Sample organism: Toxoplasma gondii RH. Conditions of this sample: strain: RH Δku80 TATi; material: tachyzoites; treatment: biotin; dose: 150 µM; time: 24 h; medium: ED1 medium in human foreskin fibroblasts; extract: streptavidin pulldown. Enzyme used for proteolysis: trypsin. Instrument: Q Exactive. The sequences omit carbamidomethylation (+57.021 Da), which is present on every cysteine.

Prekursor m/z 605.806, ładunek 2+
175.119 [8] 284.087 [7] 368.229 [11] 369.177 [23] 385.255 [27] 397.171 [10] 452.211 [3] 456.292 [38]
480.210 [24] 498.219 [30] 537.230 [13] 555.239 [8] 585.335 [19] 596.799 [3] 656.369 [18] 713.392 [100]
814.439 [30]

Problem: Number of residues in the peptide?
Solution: 12 residues.

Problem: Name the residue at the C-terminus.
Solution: R, arginine.

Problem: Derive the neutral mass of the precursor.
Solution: The expression (m/z − 1.00728) × 2 evaluates to 1209.597 Da.

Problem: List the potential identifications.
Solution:
1. (pyro)-QGDLTGAEAPLR [99%]

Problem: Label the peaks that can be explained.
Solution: {"y1+ +R": 175.119, "y3+ +PL": 385.255, "y4+ +A": 456.292, "y5+ +E": 585.335, "y6+ +A": 656.369, "y7+ +G": 713.392, "y8+ +T": 814.439, "b3+ +(pyro)-QGD": 284.087, "b4+ +L": 397.171, "b5+ +T": 498.219, "b6+ +G": 555.239, "y3-NH3+": 368.229, "b5-H2O+": 480.210, "b6-H2O+": 537.230, "a4+": 369.177, "prec-H2O++": 596.799}

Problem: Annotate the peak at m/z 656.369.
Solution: m/z 656.369 is labelled y6+, which refers to the last 6 residues (AEAPLR), charge 1+.

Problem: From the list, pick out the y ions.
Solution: y1, y3, y4, y5, y6, y7 and y8.

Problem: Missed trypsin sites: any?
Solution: None.

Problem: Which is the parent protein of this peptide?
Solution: Acetyl-CoA carboxylase ACC1 (TGVEG_221320, B9QH60), residues 1353 to 1364; number of other genes with the same peptide: 1.